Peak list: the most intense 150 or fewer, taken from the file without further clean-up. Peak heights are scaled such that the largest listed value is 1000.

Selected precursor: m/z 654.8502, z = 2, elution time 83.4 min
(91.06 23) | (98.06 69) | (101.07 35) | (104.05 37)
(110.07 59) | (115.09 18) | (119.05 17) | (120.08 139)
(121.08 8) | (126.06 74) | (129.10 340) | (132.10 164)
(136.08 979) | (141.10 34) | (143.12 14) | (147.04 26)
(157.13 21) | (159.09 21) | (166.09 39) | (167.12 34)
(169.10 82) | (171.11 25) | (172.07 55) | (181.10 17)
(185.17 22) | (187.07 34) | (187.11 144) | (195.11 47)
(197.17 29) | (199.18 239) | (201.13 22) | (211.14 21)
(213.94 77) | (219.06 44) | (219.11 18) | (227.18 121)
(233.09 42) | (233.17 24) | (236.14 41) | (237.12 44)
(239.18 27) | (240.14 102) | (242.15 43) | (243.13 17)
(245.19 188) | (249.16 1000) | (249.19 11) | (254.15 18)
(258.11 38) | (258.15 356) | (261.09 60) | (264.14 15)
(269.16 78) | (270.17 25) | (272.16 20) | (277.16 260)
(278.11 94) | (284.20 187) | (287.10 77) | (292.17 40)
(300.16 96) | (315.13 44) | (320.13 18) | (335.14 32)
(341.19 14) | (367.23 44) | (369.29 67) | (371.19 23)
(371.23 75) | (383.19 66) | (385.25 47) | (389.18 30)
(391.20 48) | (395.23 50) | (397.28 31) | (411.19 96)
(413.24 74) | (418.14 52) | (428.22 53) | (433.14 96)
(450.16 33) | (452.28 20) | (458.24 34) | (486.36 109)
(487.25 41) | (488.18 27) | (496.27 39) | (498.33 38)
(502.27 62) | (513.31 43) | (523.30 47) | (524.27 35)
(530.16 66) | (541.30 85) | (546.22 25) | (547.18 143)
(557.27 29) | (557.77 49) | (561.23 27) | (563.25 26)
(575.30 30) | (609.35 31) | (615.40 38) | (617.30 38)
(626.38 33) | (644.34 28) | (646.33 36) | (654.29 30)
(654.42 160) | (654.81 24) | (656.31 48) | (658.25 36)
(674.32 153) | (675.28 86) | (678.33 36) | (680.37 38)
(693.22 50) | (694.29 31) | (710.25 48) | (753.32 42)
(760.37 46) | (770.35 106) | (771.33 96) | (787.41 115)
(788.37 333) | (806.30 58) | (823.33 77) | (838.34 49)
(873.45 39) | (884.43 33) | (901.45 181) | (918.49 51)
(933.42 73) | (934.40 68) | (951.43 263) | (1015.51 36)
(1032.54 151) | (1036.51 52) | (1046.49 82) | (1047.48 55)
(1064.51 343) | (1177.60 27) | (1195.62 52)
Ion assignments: 104.05: immonium M | 132.10: y1 | 136.08: immonium Y | 172.07: int NG | 227.18: y2-H2O | 233.09: int ME-CO | 240.14: int EK-H2O | 245.19: y2 | 249.16: a2 | 258.15: int EK | 261.09: int ME | 277.16: b2 | 278.11: int YN | 287.10: int NGD | 335.14: int YNG | 371.23: int EKI | 391.20: b3 | 418.14: int NGDM | 433.14: int GDME | 450.16: int YNGD | 486.36: y4 | 502.27: int MEKI | 546.22: b5-NH3 | 563.25: b5 | 615.40: y5 | 646.33: parent-NH3++ | 694.29: b6 | 806.30: b7-NH3 | 823.33: b7 | 918.49: y8 | 933.42: b8-H2O | 934.40: b8-NH3 | 951.43: b8 | 1015.51: y9-NH3 | 1032.54: y9 | 1036.51: a9 | 1046.49: b9-H2O | 1047.48: b9-NH3 | 1064.51: b9 | 1177.60: b10 | 1195.62: y10
Proposed sequence: IYNGDMEKILL (secure)
PTMs: none; Formula: C59H97N13O18S; Monoisotopic mass: 1307.6795 Da; Precursor mass error: +4.8 ppm; Cleavages seen: 9 of 10; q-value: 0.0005; From protein: BCL2/adenovirus E1B 19 kDa protein-interacting protein 3 (BNIP3, Q12983); Residues: 38-48; Protein's organism: Homo sapiens; Observed mass: 1307.686 Da

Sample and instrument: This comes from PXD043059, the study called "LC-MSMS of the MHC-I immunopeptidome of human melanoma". The sample was prepared from Homo sapiens. Sample conditions: extract: MHC class I immunoprecipitated peptides. The peptides under study were measured in the absence of a protease digestion step. For these measurements the instrument was orbitrap.